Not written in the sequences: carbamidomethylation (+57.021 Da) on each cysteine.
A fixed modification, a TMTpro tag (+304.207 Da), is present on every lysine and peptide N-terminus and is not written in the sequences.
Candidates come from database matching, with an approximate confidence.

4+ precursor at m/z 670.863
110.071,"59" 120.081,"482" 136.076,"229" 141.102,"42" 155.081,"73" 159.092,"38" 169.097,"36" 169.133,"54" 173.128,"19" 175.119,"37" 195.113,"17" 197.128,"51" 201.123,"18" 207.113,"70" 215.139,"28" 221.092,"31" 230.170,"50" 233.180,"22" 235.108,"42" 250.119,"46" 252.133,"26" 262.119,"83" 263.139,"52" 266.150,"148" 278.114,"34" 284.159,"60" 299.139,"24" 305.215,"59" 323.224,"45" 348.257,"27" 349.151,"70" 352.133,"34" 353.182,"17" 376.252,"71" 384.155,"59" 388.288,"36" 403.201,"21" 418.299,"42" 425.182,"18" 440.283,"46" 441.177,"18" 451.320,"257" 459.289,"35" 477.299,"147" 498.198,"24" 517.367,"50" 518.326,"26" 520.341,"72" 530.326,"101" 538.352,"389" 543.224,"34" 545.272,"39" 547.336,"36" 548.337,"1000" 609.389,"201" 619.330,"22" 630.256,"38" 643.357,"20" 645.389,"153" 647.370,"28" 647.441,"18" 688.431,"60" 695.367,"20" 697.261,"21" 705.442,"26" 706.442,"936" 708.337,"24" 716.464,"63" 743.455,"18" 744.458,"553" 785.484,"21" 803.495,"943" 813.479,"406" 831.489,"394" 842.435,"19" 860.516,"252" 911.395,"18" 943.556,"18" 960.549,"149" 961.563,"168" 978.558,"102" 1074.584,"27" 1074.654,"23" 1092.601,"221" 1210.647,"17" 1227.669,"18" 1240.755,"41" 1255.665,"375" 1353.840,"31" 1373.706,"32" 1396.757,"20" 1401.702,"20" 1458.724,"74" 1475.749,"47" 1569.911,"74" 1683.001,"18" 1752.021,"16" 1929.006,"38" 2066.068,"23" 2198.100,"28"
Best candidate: ATAPVSFNYYGMITGPPASK (high, 99%)
Mods: only the fixed ones
Chemical formula: C111[13C]14H192N24[15N]4O34S
Calculated monoisotopic mass: 2679.4228 Da
Intensity explained: 88%
Backbone bonds with an ion: 18 of 19
Peak identities: [(120.081, "F immonium"), (136.076, "Y immonium"), (141.102, "AP-CO internal"), (155.081, "GP internal"), (169.097, "AP internal"), (169.133, "PV-CO internal"), (195.113, "PP internal"), (197.128, "PV internal"), (207.113, "SF-CO internal"), (215.139, "IT internal"), (221.092, "YG internal"), (235.108, "SF internal"), (250.119, "NY-CO internal"), (252.133, "GPP internal"), (262.119, "FN internal"), (266.150, "PPA internal"), (278.114, "NY internal"), (284.159, "PVS internal"), (305.215, "tag ion"), (348.257, "a(1)"), (349.151, "SFN internal"), (352.133, "YGM internal"), (353.182, "TGPP internal"), (376.252, "b(1)"), (384.155, "YYG internal"), (403.201, "GMIT internal"), (425.182, "FNY internal"), (441.177, "NYY internal"), (451.320, "y(1)"), (459.289, "b(2)-H2O"), (477.299, "b(2)"), (498.198, "NYYG internal"), (520.341, "a(3)"), (530.326, "b(3)-H2O"), (538.352, "y(2)"), (545.272, "PVSFN internal"), (548.337, "b(3)"), (609.389, "y(3)"), (645.389, "b(4)"), (688.431, "y(4)-H2O"), (706.442, "y(4)"), (708.337, "PVSFNY internal"), (716.464, "a(5)"), (744.458, "b(5)"), (785.484, "y(5)-H2O"), (803.495, "y(5)"), (813.479, "b(6)-H2O"), (831.489, "b(6)"), (860.516, "y(6)"), (943.556, "y(7)-H2O"), (960.549, "b(7)-H2O"), (961.563, "y(7)"), (978.558, "b(7)"), (1074.584, "b(8)-H2O"), (1074.654, "y(8)"), (1092.601, "b(8)"), (1227.669, "a(9)"), (1255.665, "b(9)"), (1401.702, "b(10)-NH3"), (1458.724, "b(11)-NH3"), (1475.749, "b(11)")]

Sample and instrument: This sample is of Rattus norvegicus origin. Experimental condition: material: hippocampus; time: young adult (8 weeks old at start); tmt mix: ethanol gavage and water gavage rats; fraction: 16. The protease used was trypsin. Data were collected on Q Exactive HF.